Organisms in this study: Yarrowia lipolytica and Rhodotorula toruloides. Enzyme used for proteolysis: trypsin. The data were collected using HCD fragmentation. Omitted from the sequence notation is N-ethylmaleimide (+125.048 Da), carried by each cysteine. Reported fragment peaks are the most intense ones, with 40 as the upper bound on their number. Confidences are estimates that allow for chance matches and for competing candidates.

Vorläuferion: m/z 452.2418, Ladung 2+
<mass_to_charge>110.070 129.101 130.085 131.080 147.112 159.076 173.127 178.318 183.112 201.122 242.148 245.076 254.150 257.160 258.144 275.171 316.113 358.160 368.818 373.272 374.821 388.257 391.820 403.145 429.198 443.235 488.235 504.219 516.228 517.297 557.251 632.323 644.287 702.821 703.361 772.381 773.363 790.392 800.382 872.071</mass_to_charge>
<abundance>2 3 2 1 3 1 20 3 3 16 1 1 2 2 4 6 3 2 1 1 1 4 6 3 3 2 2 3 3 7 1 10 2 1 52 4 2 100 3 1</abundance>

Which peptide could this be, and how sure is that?
ISADELQK
Conf.: 0.99

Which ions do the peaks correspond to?
y1-H2O 129.10, y1-NH3 130.09, int(SA-CO) 131.08, y1 147.11, int(SA) 159.08, a2 173.13, b2-H2O 183.11, b2 201.12, int(LQ) 242.15, int(DE) 245.08, b3-H2O 254.15, y2-H2O 257.16, y2-NH3 258.14, y2 275.17, int(ADE) 316.11, int(DEL) 358.16, y3 388.26, int(SADE) 403.15, int(ADEL) 429.20, p-H2O^2 443.24, a5 488.24, b5 516.23, y4 517.30, y5 632.32, y6 703.36, y7-H2O 772.38, y7-NH3 773.36, y7 790.39